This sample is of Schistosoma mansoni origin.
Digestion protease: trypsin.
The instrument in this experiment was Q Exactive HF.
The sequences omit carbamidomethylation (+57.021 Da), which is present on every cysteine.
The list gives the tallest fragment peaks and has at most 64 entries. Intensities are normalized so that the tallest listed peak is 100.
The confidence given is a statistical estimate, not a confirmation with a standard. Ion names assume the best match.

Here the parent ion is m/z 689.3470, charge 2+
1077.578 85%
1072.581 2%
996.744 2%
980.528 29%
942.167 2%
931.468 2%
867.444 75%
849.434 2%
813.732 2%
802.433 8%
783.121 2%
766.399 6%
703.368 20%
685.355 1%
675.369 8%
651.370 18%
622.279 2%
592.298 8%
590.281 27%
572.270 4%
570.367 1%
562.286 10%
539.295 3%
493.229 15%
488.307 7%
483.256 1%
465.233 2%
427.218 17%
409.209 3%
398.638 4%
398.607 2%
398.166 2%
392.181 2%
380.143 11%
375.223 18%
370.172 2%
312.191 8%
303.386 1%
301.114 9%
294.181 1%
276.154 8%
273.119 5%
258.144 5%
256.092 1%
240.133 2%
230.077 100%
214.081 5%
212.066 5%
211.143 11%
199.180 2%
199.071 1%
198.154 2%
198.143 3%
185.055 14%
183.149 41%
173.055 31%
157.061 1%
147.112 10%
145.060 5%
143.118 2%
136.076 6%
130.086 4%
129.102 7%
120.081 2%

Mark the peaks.
- 147.112: y1 +K
- 276.154: y2 +E
- 375.223: y3 +V
- 488.307: y4 +I
- 651.370: y5 +Y
- 766.399: y6 +D
- 867.444: y7 +T
- 980.528: y8 +I
- 1077.578: y9 +P
- 539.295: y9^2
- 173.055: b2 +DG
- 230.077: b3 +G
- 301.114: b4 +A
- 398.166: b5 +P
- 129.102: y1-H2O
- 130.086: y1-NH3
- 258.144: y2-H2O
- 849.434: y7-H2O
- 212.066: b3-H2O
- 145.060: a2
- 273.119: a4
- 370.172: a5
- 183.149: PI-CO internal
- 211.143: PI internal
- 294.181: PIT-H2O internal
- 312.191: PIT internal
- 380.143: TDY internal
- 392.181: DYI internal
- 427.218: PITD internal
- 493.229: ITDY internal
- 590.281: PITDY internal
- 703.368: PITDYI internal
- 136.076: Y immonium

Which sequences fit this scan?
DGGAPITDYIVEK 0.99

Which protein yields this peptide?
non-specific serine/threonine protein kinase (A0A5K4ELN3), residues 3714 to 3726 (other genes whose proteins hold it: 1).

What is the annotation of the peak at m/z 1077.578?
The signal at m/z 1077.578 is annotated y9: the last 9 residues (PITDYIVEK), charge 1+.

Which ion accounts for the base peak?
m/z 230.077 = b3; the first 3 residues (DGG), charge 1+.

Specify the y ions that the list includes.
y1, y2, y3, y4, y5, y6, y7, y8 and y9.